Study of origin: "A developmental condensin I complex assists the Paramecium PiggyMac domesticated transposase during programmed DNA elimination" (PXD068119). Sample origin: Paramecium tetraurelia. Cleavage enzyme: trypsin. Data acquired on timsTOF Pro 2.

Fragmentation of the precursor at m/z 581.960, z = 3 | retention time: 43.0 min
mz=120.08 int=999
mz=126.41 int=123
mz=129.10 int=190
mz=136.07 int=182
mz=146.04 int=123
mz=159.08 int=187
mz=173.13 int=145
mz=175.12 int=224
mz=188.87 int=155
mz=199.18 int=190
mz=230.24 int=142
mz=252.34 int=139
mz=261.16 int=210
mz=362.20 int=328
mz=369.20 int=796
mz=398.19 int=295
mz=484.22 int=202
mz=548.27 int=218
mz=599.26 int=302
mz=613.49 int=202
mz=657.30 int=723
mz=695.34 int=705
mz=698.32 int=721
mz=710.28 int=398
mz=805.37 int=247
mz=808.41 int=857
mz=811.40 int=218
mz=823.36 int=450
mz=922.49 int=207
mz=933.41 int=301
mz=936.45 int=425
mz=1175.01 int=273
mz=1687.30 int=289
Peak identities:
120.08,F immonium
808.41,y6
695.34,y5
823.36,b7
936.45,b8
710.28,b6
362.20,y3
805.37,b7-H2O
548.27,y4
261.16,y2
129.10,y1-H2O
Call: SQEHNNLLIFE[+57.0215]TNK (90%)
Calculated monoisotopic mass: 1742.8588 Da
Backbone bonds with an ion: 7 of 13
Protein's organism: Paramecium tetraurelia
Measured neutral mass: 1742.858 Da